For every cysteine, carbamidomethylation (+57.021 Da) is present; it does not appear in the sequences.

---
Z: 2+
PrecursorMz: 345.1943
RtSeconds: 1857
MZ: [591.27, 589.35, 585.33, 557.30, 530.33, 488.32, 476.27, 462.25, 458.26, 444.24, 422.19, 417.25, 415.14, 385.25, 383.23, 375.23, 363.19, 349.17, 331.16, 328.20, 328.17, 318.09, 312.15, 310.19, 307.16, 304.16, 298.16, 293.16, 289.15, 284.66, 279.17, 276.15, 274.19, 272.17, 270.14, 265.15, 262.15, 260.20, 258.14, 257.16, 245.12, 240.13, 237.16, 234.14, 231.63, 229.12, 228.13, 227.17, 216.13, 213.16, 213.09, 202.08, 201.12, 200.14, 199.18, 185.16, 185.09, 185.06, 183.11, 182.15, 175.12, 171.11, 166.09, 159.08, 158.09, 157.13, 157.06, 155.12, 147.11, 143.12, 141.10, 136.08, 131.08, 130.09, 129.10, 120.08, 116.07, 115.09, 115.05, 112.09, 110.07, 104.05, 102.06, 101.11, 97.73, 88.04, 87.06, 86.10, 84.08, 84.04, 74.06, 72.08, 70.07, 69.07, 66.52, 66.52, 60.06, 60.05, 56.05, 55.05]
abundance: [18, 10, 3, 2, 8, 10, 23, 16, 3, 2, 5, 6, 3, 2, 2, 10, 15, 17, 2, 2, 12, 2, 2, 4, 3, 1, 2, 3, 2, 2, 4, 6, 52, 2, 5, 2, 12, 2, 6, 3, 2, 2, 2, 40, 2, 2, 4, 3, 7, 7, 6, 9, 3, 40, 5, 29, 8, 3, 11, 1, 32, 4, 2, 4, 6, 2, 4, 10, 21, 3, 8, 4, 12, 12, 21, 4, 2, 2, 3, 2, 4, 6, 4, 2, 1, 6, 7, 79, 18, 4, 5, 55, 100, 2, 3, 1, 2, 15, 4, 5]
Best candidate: SLGVGEK
How sure: probable, 85%
PTMs: none
Chemical formula: C29H52N8O11
Share of listed intensity explained: 28%
Bond coverage: 4 of 6
Protein: 182 kDa tankyrase-1-binding protein (Tnks1bp1, P58871)
Order taken from the database: S1-L2, V4-G5
Matched peaks: {"y1": 147.11, "y2": 276.15, "b2": 201.12, "b3": 258.14, "y1-H2O": 129.10, "y1-NH3": 130.09, "y6-NH3": 585.33, "y6-NH3^2": 293.16, "b2-H2O": 183.11, "b3-H2O": 240.13, "a1": 60.05, "V immonium": 72.08, "E-H2O immonium": 84.04, "K-NH3 immonium": 84.08, "L/I immonium": 86.10, "K immonium": 101.11, "E immonium": 102.06}

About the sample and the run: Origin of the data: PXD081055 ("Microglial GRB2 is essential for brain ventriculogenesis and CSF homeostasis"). The specimen is from Mus musculus. Sample conditions: material: whole brain; genotype: microglia-specific Grb2 knockout (Cx3cr1-Cre Grb2 fl/fl); health: hydrocephalus. Proteins were digested with trypsin. Setup: Q Exactive Plus, HCD.